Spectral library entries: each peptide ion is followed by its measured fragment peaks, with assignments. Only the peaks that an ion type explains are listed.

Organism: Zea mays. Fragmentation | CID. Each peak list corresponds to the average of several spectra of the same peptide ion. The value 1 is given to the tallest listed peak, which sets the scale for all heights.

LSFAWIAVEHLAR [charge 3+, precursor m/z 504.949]
<pre>
496.290(0.17) = y_4
625.329(0.20) = y_5
724.396(0.37) = y_6
795.435(1.00) = y_7
908.517(0.45) = y_8
1094.599(0.06) = y_9
1165.646(0.04) = y_10
</pre>
Confidence in the match: 99%

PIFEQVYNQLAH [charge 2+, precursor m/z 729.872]
<pre>
211.140(0.29) = b_2
227.108(0.23) = y_2
358.207(0.34) = b_3
405.171(0.15) = int. FEQ
459.246(0.13) = a_4
468.250(0.20) = y_4
487.247(0.28) = b_4
504.236(0.13) = int. FEQV
582.289(0.36) = y_5
615.305(0.62) = b_5
624.794(0.14) = y_10^2
714.372(0.76) = b_6
720.856(0.15) = precursor-18^2
721.356(0.26) = precursor-17^2
745.350(1.00) = y_6
844.417(0.85) = y_7
849.433(0.16) = a_7
877.431(0.17) = b_7
955.457(0.17) = y_8-17
972.478(0.57) = y_8
991.477(0.14) = b_8
1101.516(0.47) = y_9
1248.583(0.60) = y_10
</pre>
Confidence in the match: 99%

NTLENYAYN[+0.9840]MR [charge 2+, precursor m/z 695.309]
<pre>
216.092(0.32) = b_2
306.152(0.43) = y_2
329.172(0.25) = b_3
584.242(0.62) = y_4
655.278(0.53) = y_5
686.295(0.23) = precursor-18^2
718.302(0.20) = b_6-17
735.322(0.24) = b_6
818.344(0.48) = y_6
932.378(1.00) = y_7
1061.422(0.46) = y_8
1174.518(0.39) = y_9
</pre>
Confidence in the match: 99%

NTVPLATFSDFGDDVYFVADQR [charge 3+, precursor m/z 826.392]
<pre>
198.085(0.27) = b_2-18
211.141(0.15) = int. PL
216.097(0.28) = b_2
235.104(0.13) = int. FS
282.177(0.20) = int. PLA
283.144(0.25) = int. YF-28
286.147(0.22) = y_2-17
287.169(0.11) = a_3
297.154(0.30) = b_3-18
303.176(0.94) = y_2
311.142(0.23) = int. YF
315.165(0.38) = b_3
383.227(0.11) = int. PLAT
412.218(0.10) = b_4
418.204(0.15) = y_3
472.209(0.09) = y_4-17
489.239(0.70) = y_4
588.306(0.69) = y_5
596.335(0.10) = b_6
697.385(0.12) = b_7
735.371(1.00) = y_6
898.438(0.91) = y_7
997.498(0.13) = y_8
1082.007(0.18) = y_19^2
1480.657(0.08) = b_14
</pre>
Confidence in the match: 99%